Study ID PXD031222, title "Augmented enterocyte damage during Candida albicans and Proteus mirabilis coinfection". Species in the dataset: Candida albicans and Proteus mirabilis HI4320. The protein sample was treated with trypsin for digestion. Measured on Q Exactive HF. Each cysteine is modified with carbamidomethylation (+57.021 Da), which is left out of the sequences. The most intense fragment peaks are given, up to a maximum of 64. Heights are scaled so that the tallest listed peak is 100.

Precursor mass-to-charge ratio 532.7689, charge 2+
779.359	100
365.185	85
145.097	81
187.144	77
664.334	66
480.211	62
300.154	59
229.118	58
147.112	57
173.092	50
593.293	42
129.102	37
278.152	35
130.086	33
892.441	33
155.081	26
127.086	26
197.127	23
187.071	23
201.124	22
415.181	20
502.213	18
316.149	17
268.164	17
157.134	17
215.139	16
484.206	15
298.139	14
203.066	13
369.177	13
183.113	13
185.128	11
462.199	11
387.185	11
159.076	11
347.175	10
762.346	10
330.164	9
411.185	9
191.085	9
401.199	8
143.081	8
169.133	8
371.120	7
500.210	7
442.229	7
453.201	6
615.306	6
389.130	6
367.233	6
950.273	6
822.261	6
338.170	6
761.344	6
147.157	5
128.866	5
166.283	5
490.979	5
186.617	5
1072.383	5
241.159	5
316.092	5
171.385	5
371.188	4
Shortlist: {"ATLDALDSMK": "99%"}
PTMs: none
Formula: C44H77N11O17S
Mass error: +1.2 ppm
Bonds covered: 8 of 9
From protein: Small ribosomal subunit protein uS5 (rpsE, B4F1K1)
Protein positions: 139-148
Taxon: Proteus mirabilis
Observed mass: 1063.523 Da
Stretches of unproven order: A1-T2
Annotation:
- y7, 779.359
- y3, 365.185
- a2, 145.097
- int. TL-CO, 187.144
- y6, 664.334
- y4, 480.211
- int. LDA, 300.154
- int. LD, 229.118
- y1, 147.112
- b2, 173.092
- y5, 593.293
- y1-H2O, 129.102
- y2, 278.152
- y1-NH3, 130.086
- y8, 892.441
- b2-H2O, 155.081
- int. TL-H2O, 197.127
- int. DA, 187.071
- int. LD-CO, 201.124
- int. DALD, 415.181
- int. LDS, 316.149
- b3-H2O, 268.164
- int. AL-CO, 157.134
- int. TL, 215.139
- int. LDS-H2O, 298.139
- int. DS, 203.066
- int. AL, 185.128
- y4-H2O, 462.199
- int. ALDS, 387.185
- int. DA-CO, 159.076
- y3-H2O, 347.175
- int. TLD, 330.164
- b4, 401.199
- y7-H2O, 761.344